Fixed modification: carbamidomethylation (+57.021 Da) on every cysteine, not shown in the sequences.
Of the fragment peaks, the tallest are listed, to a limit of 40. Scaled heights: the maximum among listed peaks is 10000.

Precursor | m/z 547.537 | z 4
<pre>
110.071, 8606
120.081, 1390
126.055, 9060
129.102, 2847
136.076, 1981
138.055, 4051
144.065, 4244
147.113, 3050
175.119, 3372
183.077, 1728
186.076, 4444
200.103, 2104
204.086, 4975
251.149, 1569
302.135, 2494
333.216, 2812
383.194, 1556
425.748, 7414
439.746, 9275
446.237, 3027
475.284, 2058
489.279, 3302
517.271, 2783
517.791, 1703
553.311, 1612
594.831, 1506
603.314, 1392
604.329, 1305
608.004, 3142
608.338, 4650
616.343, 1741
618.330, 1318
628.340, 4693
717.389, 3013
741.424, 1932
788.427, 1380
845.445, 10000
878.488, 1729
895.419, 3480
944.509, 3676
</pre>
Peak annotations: {"y1 +R": 175.119, "y4 +PSS": 446.237, "y5 +A": 517.271, "y6 +V": 616.343, "y7 +T": 717.389, "y8 +A": 788.427, "y9 +G": 845.445, "y10 +V": 944.509, "b5": 628.340, "b6 +L": 741.424, "b7 +H": 878.488, "b7^2": 439.746, "b8^2 +V": 489.279, "b9^2 +G": 517.791, "b10^2 +A": 553.311, "b11-18^2": 594.831, "oxonium HexNAc fragment": 138.055, "oxonium HexNAc fragment": 144.065, "oxonium HexNAc-H2O": 186.076, "oxonium HexNAc": 204.086, "Y0^3": 608.004, "internal-LH": 251.149, "imm. H": 110.071, "Y0^3+i": 608.338}
Likeliest peptide: KRVEDLHVGATVAPSSR, carrying O-linked sugar of composition HexNAc1Hex1 (+365.132 Da) at an undetermined site [90%]
Observed mass: 2186.119 Da

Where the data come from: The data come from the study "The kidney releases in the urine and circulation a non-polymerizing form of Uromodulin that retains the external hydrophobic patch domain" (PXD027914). The sample originates from Homo sapiens. Conditions of this sample: material: urine; method: Orbitrap Exploris 480, FAIMS 3 compensation voltages, 180 min gradient. Digestion of the proteins employed trypsin. Dissociation method: HCD.